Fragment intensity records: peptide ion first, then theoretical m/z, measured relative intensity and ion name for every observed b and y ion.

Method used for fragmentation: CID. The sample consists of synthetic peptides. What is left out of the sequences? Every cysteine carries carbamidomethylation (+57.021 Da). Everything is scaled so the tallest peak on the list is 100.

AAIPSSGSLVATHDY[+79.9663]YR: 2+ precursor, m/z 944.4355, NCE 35
<581.212, 5.0> = y3
<652.787, 4.0> = y10^2+
<654.333, 1.0> = b14^2+
<671.336, 6.0> = b8
<681.298, 2.0> = y11^2+
<696.239, 4.0> = y4
<724.814, 2.0> = y12^2+
<768.330, 7.0> = y13^2+
<784.420, 1.0> = b9
<816.856, 100.0> = y14^2+
<833.298, 7.0> = y5
<873.398, 7.0> = y15^2+
<883.488, 4.0> = b10
<908.917, 2.0> = y16^2+
<934.345, 7.0> = y6
<1005.383, 16.0> = y7
<1104.451, 9.0> = y8
<1192.632, 1.0> = b13
<1217.535, 2.0> = y9
<1304.567, 1.0> = y10
<1307.659, 3.0> = b14
<1361.589, 3.0> = y11
<1448.621, 1.0> = y12
<1535.653, 1.0> = y13
<1632.705, 4.0> = y14
<1713.752, 1.0> = b16

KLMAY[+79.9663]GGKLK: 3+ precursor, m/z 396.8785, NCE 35
<147.113, 7.0> = y1
<194.650, 1.0> = y3^2+
<223.160, 5.0> = y4^2+
<242.186, 6.0> = b2
<251.671, 14.0> = y5^2+
<260.197, 6.0> = y2
<344.150, 5.0> = b5^2+
<372.661, 2.0> = b6^2+
<373.227, 39.0> = b3
<388.292, 5.0> = y3
<408.704, 20.0> = y7^2+
<444.264, 22.0> = b4
<445.313, 12.0> = y4
<465.219, 7.0> = b8^2+
<474.225, 43.0> = y8^2+
<502.335, 28.0> = y5
<521.761, 20.0> = b9^2+
<530.767, 100.0> = y9^2+
<687.294, 4.0> = b5
<744.315, 2.0> = b6
<745.364, 9.0> = y6
<801.336, 3.0> = b7
<816.402, 16.0> = y7
<929.431, 2.0> = b8
<947.442, 1.0> = y8

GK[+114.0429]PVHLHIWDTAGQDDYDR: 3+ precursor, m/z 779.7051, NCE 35
<227.108, 2.0> = y3^2+
<284.622, 2.0> = y4^2+
<300.167, 19.0> = b2
<373.719, 2.0> = b6^2+
<397.219, 1.0> = b3
<406.164, 1.0> = y6^2+
<434.675, 1.0> = y7^2+
<442.248, 7.0> = b7^2+
<453.209, 11.0> = y3
<470.194, 1.0> = y8^2+
<496.288, 5.0> = b4
<498.791, 19.0> = b8^2+
<520.718, 3.0> = y9^2+
<568.236, 11.0> = y4
<578.231, 4.0> = y10^2+
<591.830, 11.0> = b9^2+
<633.347, 10.0> = b5
<649.344, 26.0> = b10^2+
<671.271, 8.0> = y11^2+
<683.263, 13.0> = y5
<699.867, 19.0> = b11^2+
<727.813, 16.0> = y12^2+
<735.386, 79.0> = b12^2+
<746.431, 11.0> = b6
<763.897, 23.0> = b13^2+
<796.342, 8.0> = y13^2+
<811.322, 8.0> = y6
<827.926, 12.0> = b14^2+
<852.884, 5.0> = y14^2+
<868.343, 50.0> = y7
<883.490, 16.0> = b7
<885.440, 14.0> = b15^2+
<921.414, 16.0> = y15^2+
<939.380, 18.0> = y8
<942.953, 10.0> = b16^2+
<970.948, 3.0> = y16^2+
<996.574, 9.0> = b8
<1019.474, 100.0> = y17^2+
<1024.485, 3.0> = b17^2+
<1040.428, 22.0> = y9
<1081.998, 11.0> = b18^2+
<1155.455, 15.0> = y10
<1182.653, 1.0> = b9
<1297.680, 2.0> = b10
<1341.534, 12.0> = y11
<1454.618, 3.0> = y12
<1591.677, 2.0> = y13
<1704.761, 1.0> = y14

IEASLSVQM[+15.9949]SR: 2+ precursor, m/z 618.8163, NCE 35
<243.134, 18.0> = b2
<262.151, 5.0> = y2
<314.171, 11.0> = b3
<401.203, 10.0> = b4
<409.186, 15.0> = y3
<418.718, 3.0> = y7^2+
<497.753, 21.0> = y9^2+
<514.287, 24.0> = b5
<537.245, 49.0> = y4
<562.274, 5.0> = y10^2+
<601.319, 10.0> = b6
<636.313, 26.0> = y5
<700.388, 8.0> = b7
<723.345, 100.0> = y6
<828.446, 6.0> = b8
<836.429, 20.0> = y7
<923.461, 23.0> = y8
<975.482, 4.0> = b9
<994.499, 46.0> = y9
<1062.514, 2.0> = b10
<1123.541, 2.0> = y10